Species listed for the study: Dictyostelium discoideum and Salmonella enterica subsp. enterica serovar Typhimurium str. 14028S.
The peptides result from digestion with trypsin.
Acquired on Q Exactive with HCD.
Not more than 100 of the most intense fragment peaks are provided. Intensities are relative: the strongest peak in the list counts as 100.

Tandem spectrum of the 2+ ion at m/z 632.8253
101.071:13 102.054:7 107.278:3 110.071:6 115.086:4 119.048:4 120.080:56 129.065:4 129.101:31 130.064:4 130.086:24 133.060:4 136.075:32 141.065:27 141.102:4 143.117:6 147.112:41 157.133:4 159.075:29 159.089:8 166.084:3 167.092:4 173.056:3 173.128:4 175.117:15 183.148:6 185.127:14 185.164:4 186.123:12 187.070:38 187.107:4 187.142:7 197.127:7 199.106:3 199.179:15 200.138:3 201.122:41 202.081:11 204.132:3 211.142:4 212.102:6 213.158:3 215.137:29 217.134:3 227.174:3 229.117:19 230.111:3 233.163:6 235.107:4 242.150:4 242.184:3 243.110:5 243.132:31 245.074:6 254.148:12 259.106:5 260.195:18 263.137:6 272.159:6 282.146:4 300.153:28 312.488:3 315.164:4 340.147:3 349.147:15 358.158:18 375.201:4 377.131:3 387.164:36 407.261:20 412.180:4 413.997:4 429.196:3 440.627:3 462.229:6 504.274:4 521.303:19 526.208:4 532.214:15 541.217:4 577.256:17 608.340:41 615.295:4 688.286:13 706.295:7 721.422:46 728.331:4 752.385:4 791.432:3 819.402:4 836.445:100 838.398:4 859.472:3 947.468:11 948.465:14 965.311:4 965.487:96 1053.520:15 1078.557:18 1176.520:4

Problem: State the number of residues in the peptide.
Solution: Residues: 11.

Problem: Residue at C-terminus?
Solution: Lysine (K).

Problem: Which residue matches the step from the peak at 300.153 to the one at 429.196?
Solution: The distance between the peaks is 129.043, which fits the residue mass of glutamate (E), 129.043.

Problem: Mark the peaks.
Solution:
y1	147.112
y2	260.195
y3	407.261
y4	521.303
y5	608.340
y6	721.422
y7	836.445
y8	965.487
y9	1078.557
b2	187.070
b3	300.153
b4	429.196
y1-H2O	129.101
y1-NH3	130.086
y2-H2O	242.184
y4-NH3	504.274
y8-H2O	947.468
y8-NH3	948.465
b3-H2O	282.146
b5-H2O	526.208
a2	159.075
a3	272.159
LS-CO internal	173.128
LS internal	201.122
SN internal	202.081
IE-CO internal	215.137
DI internal	229.117
IE internal	243.132
ED internal	245.074
LSN internal	315.164
DIE-H2O internal	340.147
SNF internal	349.147
DIE internal	358.158
NFI internal	375.201
LSNF internal	462.229
imm. E	102.054
imm. F	120.080

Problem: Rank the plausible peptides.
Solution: ADIEDLSNFIK - high

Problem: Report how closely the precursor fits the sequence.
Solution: Calculated m/z 632.8246 implies an error of +1.1 ppm.

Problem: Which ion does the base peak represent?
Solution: Ion: y7. m/z: 836.445. Corresponds to the last 7 residues (DLSNFIK), charge 1+.